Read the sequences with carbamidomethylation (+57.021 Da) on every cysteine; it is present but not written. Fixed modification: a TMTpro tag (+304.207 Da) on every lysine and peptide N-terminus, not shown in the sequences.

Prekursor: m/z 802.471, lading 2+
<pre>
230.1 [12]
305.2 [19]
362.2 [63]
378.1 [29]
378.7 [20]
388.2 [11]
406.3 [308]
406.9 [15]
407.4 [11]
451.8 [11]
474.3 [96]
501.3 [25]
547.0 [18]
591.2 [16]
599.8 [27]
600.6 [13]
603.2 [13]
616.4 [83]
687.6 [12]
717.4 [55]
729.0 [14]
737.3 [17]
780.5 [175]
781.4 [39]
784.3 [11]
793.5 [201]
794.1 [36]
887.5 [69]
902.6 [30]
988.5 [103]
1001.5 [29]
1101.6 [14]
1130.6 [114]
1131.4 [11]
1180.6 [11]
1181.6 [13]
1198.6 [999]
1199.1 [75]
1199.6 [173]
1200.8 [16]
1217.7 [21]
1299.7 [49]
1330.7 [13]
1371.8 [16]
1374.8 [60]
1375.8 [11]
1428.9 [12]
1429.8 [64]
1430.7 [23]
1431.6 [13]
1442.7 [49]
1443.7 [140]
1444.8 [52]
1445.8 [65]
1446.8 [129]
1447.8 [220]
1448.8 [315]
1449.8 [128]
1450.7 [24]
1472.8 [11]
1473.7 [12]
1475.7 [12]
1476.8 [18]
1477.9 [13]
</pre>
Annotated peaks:
m/z 474.3: y4
m/z 887.5: y8
m/z 988.5: y9
m/z 1198.6: y11
m/z 599.8: y11++
m/z 406.3: b1
m/z 616.4: b3
m/z 717.4: b4
m/z 902.6: b6
m/z 1001.5: b7
m/z 1130.6: b8
m/z 1217.7: b9
m/z 1429.8: b11
m/z 378.1: a1
m/z 793.5: precursor-H2O++
m/z 1131.4: b8 iso1
m/z 1430.7: b11 iso1
Suggested sequence: TPLTGQVESLVR (prob. 99%)
Modifications: only the fixed ones
Elemental formula: C64[13C]7H123N17[15N]2O22
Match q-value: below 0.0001
Protein match: 1-pyrroline-4-hydroxy-2-carboxylate deaminase (KY5_6954c, A0A291QK70)
Taxon: Streptomyces formicae
Observed mass: 1602.927 Da

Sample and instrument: Sample source (organism): Streptomyces formicae. The sample: material: whole-cell biomass; medium: SFM agar; time: 5 days growth. The peptides result from digestion with trypsin. Mass spectrometer: Orbitrap Eclipse. Fragmentation method: CID. Fragments were measured at unit resolution, so match them within 0.5 m/z.